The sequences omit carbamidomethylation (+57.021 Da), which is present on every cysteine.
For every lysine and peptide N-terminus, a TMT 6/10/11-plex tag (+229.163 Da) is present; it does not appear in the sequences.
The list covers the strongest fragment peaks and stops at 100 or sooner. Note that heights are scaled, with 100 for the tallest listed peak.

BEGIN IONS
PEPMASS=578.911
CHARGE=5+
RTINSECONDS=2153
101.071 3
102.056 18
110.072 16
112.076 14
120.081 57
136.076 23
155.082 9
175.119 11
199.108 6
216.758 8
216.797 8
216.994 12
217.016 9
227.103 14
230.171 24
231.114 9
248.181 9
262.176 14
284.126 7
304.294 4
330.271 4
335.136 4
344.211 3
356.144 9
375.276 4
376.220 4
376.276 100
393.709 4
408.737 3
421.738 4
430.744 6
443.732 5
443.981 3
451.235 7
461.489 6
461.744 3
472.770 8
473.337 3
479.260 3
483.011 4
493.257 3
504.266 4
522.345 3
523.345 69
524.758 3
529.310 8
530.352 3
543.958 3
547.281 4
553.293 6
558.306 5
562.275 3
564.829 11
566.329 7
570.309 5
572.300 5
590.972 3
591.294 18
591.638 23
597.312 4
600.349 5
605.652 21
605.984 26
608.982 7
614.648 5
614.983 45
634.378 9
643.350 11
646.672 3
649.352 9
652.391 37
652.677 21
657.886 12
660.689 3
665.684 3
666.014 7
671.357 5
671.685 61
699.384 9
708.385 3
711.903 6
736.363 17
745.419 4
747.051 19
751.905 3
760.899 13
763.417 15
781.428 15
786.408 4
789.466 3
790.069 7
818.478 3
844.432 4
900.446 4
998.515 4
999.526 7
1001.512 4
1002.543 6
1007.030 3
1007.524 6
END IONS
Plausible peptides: {"ASFNHFDKDHGGALGPEEFK": "firm, 99%"}
Formula: C123[13C]12H199N30[15N]3O37 | Explained intensity: 58%
Interpreted peaks: 376.276 = y1; 523.345 = y2; 262.176 = y2(2+); 652.391 = y3; 781.428 = y4; 649.352 = b4; 786.408 = b5; 393.709 = b5(2+); 524.758 = b7(2+); 760.899 = b9(2+); 553.293 = b10(3+); 572.300 = b11(3+); 614.983 = b13(3+); 652.677 = b14(3+); 1007.030 = b15(2+); 671.685 = b15(3+); 747.051 = b17(3+); 790.069 = b18(3+); 634.378 = y3-18; 763.417 = y4-18; 430.744 = y5-18(2+); 998.515 = b15-17(2+); 155.082 = internal GP; 199.108 = internal PE-28; 227.103 = internal PE; 284.126 = internal GPE; 356.144 = internal PEE; 102.056 = immonium E; 110.072 = immonium H; 120.081 = immonium F; 230.171 = intact tag; 1007.524 = b15(2+) 13C

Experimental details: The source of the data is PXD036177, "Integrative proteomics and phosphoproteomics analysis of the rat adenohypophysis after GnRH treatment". The material is from Rattus norvegicus. Conditions of this sample: material: adenohypophysis; multiplexed conditions: negative control and GnRH (gonadorelin) treated. Proteins were digested with trypsin. The measurements used Q Exactive HF as the mass spectrometer and HCD for fragmentation.